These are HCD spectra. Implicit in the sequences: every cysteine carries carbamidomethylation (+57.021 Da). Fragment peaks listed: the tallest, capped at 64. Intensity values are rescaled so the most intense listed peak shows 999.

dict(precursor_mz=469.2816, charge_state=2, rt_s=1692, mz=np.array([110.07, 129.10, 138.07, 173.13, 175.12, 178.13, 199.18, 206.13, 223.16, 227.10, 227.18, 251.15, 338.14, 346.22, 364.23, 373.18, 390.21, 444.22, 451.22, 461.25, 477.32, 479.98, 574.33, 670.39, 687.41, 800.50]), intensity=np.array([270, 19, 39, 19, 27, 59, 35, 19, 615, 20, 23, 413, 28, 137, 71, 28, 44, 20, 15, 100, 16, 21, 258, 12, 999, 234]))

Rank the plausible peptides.
1. HIIIATGGR, very strong, 99%

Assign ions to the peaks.
175.12 → y(1)
390.21 → y(4)
461.25 → y(5)
574.33 → y(6)
687.41 → y(7)
800.50 → y(8)
251.15 → b(2)
364.23 → b(3)
477.32 → b(4)
373.18 → y(4)-NH3
444.22 → y(5)-NH3
670.39 → y(7)-NH3
346.22 → b(3)-H2O
223.16 → a(2)
199.18 → internal II-CO
227.18 → internal II
110.07 → imm. H